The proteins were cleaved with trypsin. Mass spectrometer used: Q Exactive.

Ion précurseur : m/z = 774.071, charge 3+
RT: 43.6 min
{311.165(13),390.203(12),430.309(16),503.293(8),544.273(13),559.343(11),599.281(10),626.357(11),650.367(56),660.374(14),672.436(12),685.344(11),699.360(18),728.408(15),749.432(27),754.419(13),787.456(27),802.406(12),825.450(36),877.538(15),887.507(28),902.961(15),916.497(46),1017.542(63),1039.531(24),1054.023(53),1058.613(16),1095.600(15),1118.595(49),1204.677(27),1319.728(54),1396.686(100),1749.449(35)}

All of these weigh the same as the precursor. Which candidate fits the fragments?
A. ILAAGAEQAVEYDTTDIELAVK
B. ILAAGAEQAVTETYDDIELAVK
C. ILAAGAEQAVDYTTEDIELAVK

Answer: C
Matched b and y ions per candidate: 8 for A, 8 for B and 12 for C.

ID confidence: very strong, 99%
Peaks accounted for:
- y4, 430.309
- y5, 559.343
- b7, 626.357
- y6, 672.436
- b8, 754.419
- y7, 787.456
- b9, 825.450
- y8, 916.497
- y9, 1017.542
- b11, 1039.531
- y10, 1118.595
- y12, 1396.686